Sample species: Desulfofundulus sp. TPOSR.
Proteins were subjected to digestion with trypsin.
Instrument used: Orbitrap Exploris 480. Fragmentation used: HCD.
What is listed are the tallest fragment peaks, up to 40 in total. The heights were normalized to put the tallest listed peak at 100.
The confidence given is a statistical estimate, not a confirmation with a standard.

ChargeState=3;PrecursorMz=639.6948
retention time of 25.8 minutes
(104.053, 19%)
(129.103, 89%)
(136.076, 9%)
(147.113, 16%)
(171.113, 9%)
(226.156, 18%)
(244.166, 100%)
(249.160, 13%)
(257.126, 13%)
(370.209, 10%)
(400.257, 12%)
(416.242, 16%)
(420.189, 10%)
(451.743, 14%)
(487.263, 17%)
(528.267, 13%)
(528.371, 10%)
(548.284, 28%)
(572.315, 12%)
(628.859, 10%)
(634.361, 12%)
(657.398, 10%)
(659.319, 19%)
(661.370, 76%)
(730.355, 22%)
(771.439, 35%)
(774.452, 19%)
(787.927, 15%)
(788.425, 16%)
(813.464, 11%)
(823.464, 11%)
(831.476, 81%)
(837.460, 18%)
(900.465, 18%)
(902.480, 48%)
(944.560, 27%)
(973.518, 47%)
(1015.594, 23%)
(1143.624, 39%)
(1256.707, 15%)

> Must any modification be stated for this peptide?
Modifications to report: none.

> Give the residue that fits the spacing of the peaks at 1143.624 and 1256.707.
Difference 113.083, in line with leucine or isoleucine (L/I) (residue mass 113.084).

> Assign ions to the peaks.
244.166 = y2, 129.103 = y1-H2O, 831.476 = b8, 661.370 = b6, 902.480 = y8, 973.518 = y9, 1143.624 = y11, 771.439 = y7, 548.284 = b5, 944.560 = b9, 1015.594 = b10, 104.053 = Imm-M, 774.452 = b7, 226.156 = y2-H2O, 837.460 = b16++, 487.263 = y9++, 147.113 = y1, 416.242 = b8++, 788.425 = b15++ 13C, 1256.707 = y12, 787.927 = b15++, 451.743 = y8++, 257.126 = int. NAA, 572.315 = y11++, 400.257 = y4, 813.464 = y16++, 420.189 = int. YNAA, 657.398 = y6, 370.209 = int. NAAI, 628.859 = y12++, 171.113 = int. IG, 136.076 = Imm-Y

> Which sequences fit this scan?
KYNAAIIGLAMNEKGVPK (99%)

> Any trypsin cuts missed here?
The count is 2, after K1 and K14.

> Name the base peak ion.
The peak at m/z 244.166 is y2: the last 2 residues (PK), charge 1+.

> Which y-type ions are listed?
y1, y2, y4, y6, y7, y8, y9, y11, y12 and y16.

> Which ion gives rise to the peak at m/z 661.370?
The peak at m/z 661.370 is b6: the first 6 residues (KYNAAI), charge 1+.